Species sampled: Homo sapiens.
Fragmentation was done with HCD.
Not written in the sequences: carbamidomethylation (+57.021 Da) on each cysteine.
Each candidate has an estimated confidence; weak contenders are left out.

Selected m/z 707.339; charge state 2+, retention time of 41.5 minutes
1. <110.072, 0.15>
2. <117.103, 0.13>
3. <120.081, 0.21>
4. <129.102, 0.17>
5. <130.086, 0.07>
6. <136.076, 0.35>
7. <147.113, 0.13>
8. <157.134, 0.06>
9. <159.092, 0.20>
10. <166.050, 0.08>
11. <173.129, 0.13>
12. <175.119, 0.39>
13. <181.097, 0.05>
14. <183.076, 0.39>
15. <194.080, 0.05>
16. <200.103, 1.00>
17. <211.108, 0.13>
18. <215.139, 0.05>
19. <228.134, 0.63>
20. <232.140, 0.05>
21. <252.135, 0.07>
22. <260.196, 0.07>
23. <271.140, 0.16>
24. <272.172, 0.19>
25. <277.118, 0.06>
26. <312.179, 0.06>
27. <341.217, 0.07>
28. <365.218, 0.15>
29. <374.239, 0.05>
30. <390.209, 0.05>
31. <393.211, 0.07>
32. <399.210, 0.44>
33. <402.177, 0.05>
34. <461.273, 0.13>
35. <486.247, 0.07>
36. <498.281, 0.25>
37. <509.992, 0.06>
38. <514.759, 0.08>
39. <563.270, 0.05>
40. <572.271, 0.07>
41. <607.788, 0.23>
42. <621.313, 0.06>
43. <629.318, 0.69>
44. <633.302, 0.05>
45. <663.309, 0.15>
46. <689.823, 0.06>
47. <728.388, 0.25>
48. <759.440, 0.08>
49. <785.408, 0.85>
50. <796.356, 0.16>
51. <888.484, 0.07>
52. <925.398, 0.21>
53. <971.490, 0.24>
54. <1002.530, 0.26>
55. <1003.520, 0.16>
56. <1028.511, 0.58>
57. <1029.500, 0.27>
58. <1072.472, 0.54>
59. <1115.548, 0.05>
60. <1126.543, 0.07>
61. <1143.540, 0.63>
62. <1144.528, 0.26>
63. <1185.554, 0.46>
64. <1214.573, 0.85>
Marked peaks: 110.072 is Imm-H, 159.092 is Imm-W, 175.119 is y1, 183.076 is b2-17, 200.103 is b2, 271.140 is b3, 312.179 is y2, 393.211 is y7^2+, 399.210 is y3, 486.247 is y8^2+, 498.281 is y4, 514.759 is y9^2+, 563.270 is y10-18^2+, 572.271 is y10^2+, 607.788 is y11^2+, 629.318 is y5, 663.309 is y12-17^2+, 728.388 is y6, 785.408 is y7, 971.490 is y8, 1028.511 is y9, 1143.540 is y10, 1214.573 is y11
ID: AQAN[+0.9840]GWGVMVSHR
Certainty: near certain
Theoretical neutral mass: 1412.6619 Da; Explained intensity: 57%; Source protein: Alpha-enolase (ENO1, P06733)